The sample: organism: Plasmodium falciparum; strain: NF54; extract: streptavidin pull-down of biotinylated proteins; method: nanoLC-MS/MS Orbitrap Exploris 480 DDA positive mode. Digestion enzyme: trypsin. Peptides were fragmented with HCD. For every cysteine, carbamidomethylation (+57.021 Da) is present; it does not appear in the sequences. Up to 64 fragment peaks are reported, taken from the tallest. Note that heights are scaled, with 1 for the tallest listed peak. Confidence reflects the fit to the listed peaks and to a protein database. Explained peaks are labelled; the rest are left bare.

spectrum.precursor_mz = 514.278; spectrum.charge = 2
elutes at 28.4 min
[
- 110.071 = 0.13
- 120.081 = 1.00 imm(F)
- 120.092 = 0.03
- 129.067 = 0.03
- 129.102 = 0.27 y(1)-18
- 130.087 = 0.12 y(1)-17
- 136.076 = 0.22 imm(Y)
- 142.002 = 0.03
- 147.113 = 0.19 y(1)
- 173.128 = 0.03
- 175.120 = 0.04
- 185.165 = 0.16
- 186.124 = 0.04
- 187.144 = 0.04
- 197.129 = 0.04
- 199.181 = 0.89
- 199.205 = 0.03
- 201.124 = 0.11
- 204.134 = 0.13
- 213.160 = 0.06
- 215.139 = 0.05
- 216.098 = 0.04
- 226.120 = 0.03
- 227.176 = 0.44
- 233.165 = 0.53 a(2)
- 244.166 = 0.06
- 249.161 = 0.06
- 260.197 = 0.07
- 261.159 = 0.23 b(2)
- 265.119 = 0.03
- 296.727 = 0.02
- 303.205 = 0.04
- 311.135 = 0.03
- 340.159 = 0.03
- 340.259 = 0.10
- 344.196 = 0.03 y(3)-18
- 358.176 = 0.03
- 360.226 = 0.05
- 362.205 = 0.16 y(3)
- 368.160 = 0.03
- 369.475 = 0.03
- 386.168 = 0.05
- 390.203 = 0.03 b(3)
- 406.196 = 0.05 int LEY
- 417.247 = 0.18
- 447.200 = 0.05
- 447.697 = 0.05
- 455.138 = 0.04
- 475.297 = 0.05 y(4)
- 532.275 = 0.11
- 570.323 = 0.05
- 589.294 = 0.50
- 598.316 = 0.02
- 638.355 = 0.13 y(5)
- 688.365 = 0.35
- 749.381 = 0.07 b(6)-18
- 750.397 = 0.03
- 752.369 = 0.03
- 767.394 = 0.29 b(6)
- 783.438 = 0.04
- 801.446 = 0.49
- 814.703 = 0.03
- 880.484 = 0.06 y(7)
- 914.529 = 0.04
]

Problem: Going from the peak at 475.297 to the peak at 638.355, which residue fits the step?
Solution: The interval measures 163.058 and matches tyrosine (Y), residue mass 163.063.

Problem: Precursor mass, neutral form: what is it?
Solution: 1026.541 Da, which is the difference m/z − 1.00728 multiplied by 2.

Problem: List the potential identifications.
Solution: FLEYLTNK (very strong)
Probably mixed in: LILVGDGGVGK [z=2] - y(2) 204.13, b(2) 227.18, y(3) 303.21, b(3) 340.26, y(4) 360.23, y(5) 417.25, y(6) 532.28, y(7) 589.29, y(8) 688.37, y(9) 801.45, y(10) 914.53